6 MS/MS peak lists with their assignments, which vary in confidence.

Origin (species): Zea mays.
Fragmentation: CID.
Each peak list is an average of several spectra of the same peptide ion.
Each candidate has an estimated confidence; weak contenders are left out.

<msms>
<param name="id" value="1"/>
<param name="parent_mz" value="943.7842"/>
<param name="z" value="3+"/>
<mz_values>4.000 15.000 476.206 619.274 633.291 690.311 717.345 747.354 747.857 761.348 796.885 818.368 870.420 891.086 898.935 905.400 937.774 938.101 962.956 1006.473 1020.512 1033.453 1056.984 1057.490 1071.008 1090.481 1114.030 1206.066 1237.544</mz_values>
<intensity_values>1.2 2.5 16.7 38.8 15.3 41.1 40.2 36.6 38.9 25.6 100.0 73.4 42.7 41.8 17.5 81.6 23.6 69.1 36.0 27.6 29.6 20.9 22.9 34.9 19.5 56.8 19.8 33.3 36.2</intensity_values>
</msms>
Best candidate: TGPYGQIFRPDNFVFGQSGAGN[Deamidated]NWAK
How sure: 0.55
Other candidates: TGPYGQIFRPDNFVFGQSGAGNN[Deamidated]WAK (0.45)
Labelled peaks (best match):
* 633.29 = y5
* 690.31 = y6
* 761.35 = y7
* 818.37 = y8
* 905.40 = y9
* 1033.45 = y10
* 1090.48 = y11
* 1237.54 = y12
* 619.27 = y12 2+
* 1056.98 = y19 2+
* 1206.07 = y22 2+
* 891.09 = y24 3+
* 476.21 = b5
* 717.35 = b7
* 1020.51 = b9
* 747.35 = b13 2+
* 796.89 = b14 2+
* 870.42 = b15 2+
* 898.94 = b16 2+
* 962.96 = b17 2+
* 1006.47 = b18 2+
* 937.77 = precursor-H2O 3+
* 938.10 = precursor-NH3 3+
* 747.86 = b13 2+ isotope
* 1057.49 = y19 2+ isotope

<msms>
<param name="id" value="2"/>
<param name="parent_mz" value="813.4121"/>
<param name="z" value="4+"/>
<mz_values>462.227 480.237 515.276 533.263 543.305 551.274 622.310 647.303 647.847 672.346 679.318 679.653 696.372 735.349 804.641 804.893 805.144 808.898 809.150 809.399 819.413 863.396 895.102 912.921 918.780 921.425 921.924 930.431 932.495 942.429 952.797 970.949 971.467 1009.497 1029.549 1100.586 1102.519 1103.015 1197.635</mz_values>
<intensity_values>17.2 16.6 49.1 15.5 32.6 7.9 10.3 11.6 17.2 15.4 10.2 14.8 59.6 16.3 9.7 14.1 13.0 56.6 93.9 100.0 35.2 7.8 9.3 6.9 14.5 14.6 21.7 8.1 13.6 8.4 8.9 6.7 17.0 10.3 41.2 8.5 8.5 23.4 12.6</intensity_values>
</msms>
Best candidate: QPIGTAAQGAADDKDYKEPPPAPLFEPGELK
How sure: 0.90
Organism: Zea mays
Labelled peaks:
* 543.31 = y5
* 672.35 = y6
* 819.41 = y7
* 932.50 = y8
* 1029.55 = y9
* 515.28 = y9 2+
* 1100.59 = y10
* 1197.64 = y11
* 647.85 = y12 2+
* 696.37 = y13 2+
* 895.10 = y25 3+
* 918.78 = y26 3+
* 971.47 = y28 3+
* 930.43 = b18 2+
* 480.24 = b5-NH3
* 551.27 = b6-NH3
* 622.31 = b7-NH3
* 921.43 = b18-H2O 2+
* 921.92 = b18-NH3 2+
* 1102.52 = b22-H2O 2+
* 1103.02 = b22-NH3 2+
* 808.90 = precursor-H2O 4+
* 809.15 = precursor-NH3 4+
* 809.40 = precursor-NH3 4+ isotope

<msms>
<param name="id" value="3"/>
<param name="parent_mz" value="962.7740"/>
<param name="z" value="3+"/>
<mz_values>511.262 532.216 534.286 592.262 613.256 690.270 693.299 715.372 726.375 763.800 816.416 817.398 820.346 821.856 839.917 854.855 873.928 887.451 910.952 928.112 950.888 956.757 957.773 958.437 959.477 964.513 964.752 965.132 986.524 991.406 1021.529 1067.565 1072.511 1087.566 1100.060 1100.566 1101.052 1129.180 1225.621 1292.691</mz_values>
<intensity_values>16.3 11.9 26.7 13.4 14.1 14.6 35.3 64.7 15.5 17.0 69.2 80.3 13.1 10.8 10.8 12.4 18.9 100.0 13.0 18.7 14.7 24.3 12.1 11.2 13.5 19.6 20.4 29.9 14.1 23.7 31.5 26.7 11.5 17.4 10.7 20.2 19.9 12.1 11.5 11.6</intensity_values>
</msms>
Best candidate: SMANAGPNTN[Deamidated]GSQ[Deamidated]FFIC[Carbamidomethyl]TVATPWLDGK
How sure: 0.40
Other candidates: SMANAGPN[Deamidated]TN[Deamidated]GSQFFIC[Carbamidomethyl]TVATPWLDGK (0.40)
Labelled peaks (best match):
* 715.37 = y6
* 816.42 = y7
* 887.45 = y8
* 986.52 = y9
* 1087.57 = y10
* 1072.51 = y19 2+
* 532.22 = b6
* 956.76 = precursor-H2O 3+

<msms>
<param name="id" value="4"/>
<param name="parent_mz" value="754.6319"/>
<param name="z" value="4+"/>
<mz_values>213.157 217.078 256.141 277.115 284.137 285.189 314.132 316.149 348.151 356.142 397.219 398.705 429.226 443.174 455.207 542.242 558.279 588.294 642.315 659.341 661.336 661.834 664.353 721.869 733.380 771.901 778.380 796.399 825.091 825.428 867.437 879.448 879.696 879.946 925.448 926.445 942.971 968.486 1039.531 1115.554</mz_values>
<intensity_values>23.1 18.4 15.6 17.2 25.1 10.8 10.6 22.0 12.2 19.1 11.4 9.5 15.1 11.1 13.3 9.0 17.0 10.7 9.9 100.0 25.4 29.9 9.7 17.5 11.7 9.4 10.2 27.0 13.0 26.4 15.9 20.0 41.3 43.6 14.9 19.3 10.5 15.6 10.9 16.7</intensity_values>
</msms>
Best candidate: SPEEVFEALKN[Deamidated]QTVDLVFTAHPTQSAR
How sure: 0.65
Other candidates: SPEEVFEALKNQ[Deamidated]TVDLVFTAHPTQSAR (0.25)
Organism: Zea mays
Labelled peaks (best match):
* 659.34 = y6
* 796.40 = y7
* 398.71 = y7 2+
* 867.44 = y8
* 968.49 = y9
* 1115.55 = y10
* 558.28 = y10 2+
* 664.35 = y12 2+
* 721.87 = y13 2+
* 733.38 = y20 3+
* 825.43 = y22 3+
* 314.13 = b3
* 443.17 = b4
* 542.24 = b5
* 642.32 = y6-NH3
* 778.38 = y7-H2O
* 213.16 = internal LV
* 277.12 = internal FE
* 316.15 = internal TVD
* 348.15 = internal FEA
* 356.14 = internal PEE
* 429.23 = internal TVDL
* 455.21 = internal PEEV

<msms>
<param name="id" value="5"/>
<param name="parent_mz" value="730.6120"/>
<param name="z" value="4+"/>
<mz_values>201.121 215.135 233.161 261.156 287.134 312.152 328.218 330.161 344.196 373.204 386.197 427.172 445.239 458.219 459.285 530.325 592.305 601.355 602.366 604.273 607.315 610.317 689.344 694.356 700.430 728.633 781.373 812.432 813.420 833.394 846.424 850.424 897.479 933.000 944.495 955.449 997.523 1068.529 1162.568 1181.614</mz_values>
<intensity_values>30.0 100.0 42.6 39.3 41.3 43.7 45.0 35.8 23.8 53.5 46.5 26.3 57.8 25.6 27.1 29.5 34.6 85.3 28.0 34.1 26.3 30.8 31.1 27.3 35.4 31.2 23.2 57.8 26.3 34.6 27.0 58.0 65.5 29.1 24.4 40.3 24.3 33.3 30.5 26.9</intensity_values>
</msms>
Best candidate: SGAAVSMPGMM[Oxidation]DTVLNLGLNDEVAAGLAAK
How sure: 0.50
Other candidates: SGAAVSMPGM[Oxidation]MDTVLNLGLNDEVAAGLAAK (0.35)
Organism: Zea mays
Labelled peaks (best match):
* 459.29 = y5
* 530.33 = y6
* 601.36 = y7
* 700.43 = y8
* 944.50 = y10
* 287.13 = b4
* 386.20 = b5
* 604.27 = b7
* 201.12 = y2-NH3
* 812.43 = y9-NH3
* 602.37 = y7 isotope

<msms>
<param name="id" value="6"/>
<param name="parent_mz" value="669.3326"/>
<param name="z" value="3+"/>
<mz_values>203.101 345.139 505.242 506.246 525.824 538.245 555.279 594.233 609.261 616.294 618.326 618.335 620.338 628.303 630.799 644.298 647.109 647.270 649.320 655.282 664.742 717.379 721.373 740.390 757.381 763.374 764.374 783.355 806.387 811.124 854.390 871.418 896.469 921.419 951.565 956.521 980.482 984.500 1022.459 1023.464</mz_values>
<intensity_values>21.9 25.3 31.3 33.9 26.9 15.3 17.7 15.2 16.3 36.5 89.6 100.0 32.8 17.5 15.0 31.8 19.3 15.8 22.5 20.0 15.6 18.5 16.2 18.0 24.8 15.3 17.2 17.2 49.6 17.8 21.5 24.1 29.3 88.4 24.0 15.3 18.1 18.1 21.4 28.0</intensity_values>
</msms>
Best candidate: TENLWLNLTDGMILC[Carbamidomethyl]GR
How sure: 0.99
Labelled peaks:
* 505.24 = y4
* 618.34 = y5
* 806.39 = y7
* 921.42 = y8
* 1022.46 = y9
* 345.14 = b3
* 644.30 = b5
* 757.38 = b6
* 871.42 = b7
* 984.50 = b8
* 616.29 = y11-H2O 2+
* 854.39 = b7-NH3
* 203.10 = a2
* 956.52 = a8